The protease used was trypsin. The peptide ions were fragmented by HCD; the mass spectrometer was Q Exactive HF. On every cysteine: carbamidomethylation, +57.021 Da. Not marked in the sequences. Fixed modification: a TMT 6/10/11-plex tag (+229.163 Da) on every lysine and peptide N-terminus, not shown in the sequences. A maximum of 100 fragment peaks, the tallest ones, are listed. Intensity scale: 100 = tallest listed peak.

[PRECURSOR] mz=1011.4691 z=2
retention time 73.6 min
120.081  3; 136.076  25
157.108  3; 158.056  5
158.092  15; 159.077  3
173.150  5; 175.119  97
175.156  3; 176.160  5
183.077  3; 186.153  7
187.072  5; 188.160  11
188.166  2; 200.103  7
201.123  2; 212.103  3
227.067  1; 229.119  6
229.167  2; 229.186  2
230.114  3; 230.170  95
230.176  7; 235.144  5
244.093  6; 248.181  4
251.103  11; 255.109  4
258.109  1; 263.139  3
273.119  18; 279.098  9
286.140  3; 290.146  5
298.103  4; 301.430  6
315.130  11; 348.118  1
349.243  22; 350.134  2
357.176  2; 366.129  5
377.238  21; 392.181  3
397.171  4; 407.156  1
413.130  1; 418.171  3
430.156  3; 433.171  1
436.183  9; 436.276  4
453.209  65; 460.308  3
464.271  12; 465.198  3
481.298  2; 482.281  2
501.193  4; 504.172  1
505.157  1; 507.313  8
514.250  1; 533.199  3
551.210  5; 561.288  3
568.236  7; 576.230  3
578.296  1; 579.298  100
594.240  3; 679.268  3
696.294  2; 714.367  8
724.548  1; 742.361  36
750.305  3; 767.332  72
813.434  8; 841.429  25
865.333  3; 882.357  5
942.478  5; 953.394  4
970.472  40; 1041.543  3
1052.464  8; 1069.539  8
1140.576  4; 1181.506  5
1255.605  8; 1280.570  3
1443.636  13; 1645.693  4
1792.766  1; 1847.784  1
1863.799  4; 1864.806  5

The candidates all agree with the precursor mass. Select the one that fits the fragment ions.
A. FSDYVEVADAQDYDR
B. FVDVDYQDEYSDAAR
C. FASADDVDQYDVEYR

Answer: A

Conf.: 0.99
Fragment matches: 120.081: Imm-F, 136.076: Imm-Y, 157.108: y1-18, 158.092: y1-17, 159.077: int(AD-28), 175.119: y1, 187.072: int(AD), 200.103: int(AQ), 201.123: int(VE-28), 229.119: int(VE), 230.170: whole tag, 235.144: int(YV-28), 244.093: int(QD), 251.103: int(DY-28), 258.109: int(ADA), 263.139: int(YV), 273.119: y2-17, 279.098: int(DY), 286.140: int(VAD), 290.146: y2, 315.130: int(DAQ), 348.118: int(SDY-18), 349.243: a1, 357.176: int(VADA), 366.129: int(SDY), 377.238: b1, 392.181: int(YVE), 407.156: int(QDY), 430.156: int(DAQD), 433.171: y7-17(2+), 436.183: y3-17, 436.276: a2, 453.209: y3, 464.271: b2, 465.198: int(SDYV), 551.210: y4-17, 561.288: b3-18, 568.236: y4, 579.298: b3, 679.268: y5-17, 696.294: y5, 714.367: a4, 742.361: b4, 750.305: y6-17, 767.332: y6, 813.434: a5, 841.429: b5, 865.333: y7-17, 882.357: y7, 942.478: a6, 953.394: y8, 970.472: b6, 1041.543: a7, 1052.464: y9, 1069.539: b7, 1140.576: b8, 1181.506: y10, 1255.605: b9, 1280.570: y11, 1443.636: y12, 1645.693: y14